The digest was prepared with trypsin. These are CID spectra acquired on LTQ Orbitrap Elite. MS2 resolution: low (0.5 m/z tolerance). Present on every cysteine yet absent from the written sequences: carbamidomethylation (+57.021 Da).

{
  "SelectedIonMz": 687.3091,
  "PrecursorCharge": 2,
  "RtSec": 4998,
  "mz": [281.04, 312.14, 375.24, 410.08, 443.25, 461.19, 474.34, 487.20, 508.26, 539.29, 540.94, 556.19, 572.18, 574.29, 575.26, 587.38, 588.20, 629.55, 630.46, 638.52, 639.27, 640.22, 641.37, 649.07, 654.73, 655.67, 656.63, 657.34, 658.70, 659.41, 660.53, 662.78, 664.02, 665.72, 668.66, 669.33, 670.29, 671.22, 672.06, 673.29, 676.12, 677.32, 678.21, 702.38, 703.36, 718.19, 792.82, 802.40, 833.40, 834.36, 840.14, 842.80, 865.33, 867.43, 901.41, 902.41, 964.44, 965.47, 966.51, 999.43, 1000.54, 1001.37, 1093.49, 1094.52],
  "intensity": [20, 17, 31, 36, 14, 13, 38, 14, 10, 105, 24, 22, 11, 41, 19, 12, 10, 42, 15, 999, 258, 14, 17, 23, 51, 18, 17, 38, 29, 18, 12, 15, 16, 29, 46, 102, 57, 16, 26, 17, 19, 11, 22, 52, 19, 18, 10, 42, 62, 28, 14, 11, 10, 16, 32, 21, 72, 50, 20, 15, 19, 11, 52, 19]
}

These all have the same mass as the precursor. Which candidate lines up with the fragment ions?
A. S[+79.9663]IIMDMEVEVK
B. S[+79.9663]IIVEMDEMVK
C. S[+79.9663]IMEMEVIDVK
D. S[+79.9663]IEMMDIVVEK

D; S[+79.9663]IEMMDIVVEK. The matched b and y ions number 6 for A, 2 for B, 7 for C and 12 for D.

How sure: 99%
Fragment annotation:
281.04 b2
312.14 b3-H3PO4
375.24 y3
410.08 b3
443.25 b4-H3PO4
474.34 y4
574.29 b5-H3PO4
575.26 b5-H3PO4 13C
638.52 parent-H3PO4²⁺
672.06 b5
702.38 y6
703.36 y6 13C
802.40 b7-H3PO4
833.40 y7
834.36 y7 13C
901.41 b8-H3PO4
902.41 b8-H3PO4 13C
964.44 y8
965.47 y8 13C
1000.54 b9-H3PO4
1001.37 b9-H3PO4 13C
1093.49 y9
1094.52 y9 13C